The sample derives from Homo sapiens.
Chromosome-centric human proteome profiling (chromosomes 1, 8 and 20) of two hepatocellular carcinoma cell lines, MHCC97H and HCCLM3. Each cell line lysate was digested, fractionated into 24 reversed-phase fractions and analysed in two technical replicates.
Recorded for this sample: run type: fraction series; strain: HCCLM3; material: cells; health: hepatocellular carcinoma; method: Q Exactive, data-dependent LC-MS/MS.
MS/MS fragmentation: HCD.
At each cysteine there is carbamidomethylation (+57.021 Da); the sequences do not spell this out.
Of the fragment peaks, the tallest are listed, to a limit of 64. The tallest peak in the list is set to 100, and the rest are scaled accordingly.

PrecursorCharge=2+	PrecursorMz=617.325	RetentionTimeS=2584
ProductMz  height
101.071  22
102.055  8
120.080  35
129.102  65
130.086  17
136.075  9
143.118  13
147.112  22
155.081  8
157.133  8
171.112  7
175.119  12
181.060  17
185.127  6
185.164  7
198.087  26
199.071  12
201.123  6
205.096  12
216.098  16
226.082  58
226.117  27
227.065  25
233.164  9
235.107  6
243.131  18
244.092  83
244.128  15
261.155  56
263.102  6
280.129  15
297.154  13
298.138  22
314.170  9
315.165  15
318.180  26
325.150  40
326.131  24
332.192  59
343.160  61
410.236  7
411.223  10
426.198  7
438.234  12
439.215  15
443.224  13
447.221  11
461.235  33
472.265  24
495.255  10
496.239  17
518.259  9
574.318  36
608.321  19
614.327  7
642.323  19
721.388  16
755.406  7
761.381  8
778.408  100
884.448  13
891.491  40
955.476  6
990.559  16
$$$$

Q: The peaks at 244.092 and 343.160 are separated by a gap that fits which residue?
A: Observed 99.068, residue mass 99.068, matched to valine (V).

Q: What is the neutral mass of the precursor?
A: 1232.635 Da; that is (m/z − 1.00728) times 2.

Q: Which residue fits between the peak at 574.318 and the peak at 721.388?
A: The spacing comes out at 147.070. That corresponds to phenylalanine (F), residue mass 147.068.

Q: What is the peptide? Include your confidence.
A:
- QDVLGFLEANK, 0.99

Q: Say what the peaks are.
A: a1 = 101.071; imm E = 102.055; imm F = 120.080; y1-18 = 129.102; y1-17 = 130.086; LG-28 internal = 143.118; y1 = 147.112; LG internal = 171.112; GF internal = 205.096; a2 = 216.098; b2-18 = 226.082; b2-17 = 227.065; LE internal = 243.131; b2 = 244.092; y2-17 = 244.128; y2 = 261.155; LEA internal = 314.170; a3 = 315.165; LGF internal = 318.180; b3-18 = 325.150; b3-17 = 326.131; y3 = 332.192; b3 = 343.160; b4-18 = 438.234; b4-17 = 439.215; y4-18 = 443.224; GFLE internal = 447.221; y4 = 461.235; b5-18 = 495.255; b5-17 = 496.239; y5 = 574.318; p-18^2 = 608.321; b6-18 = 642.323; y6 = 721.388; b7-18 = 755.406; y7-17 = 761.381; y7 = 778.408; b8-18 = 884.448; y8 = 891.491; y9 = 990.559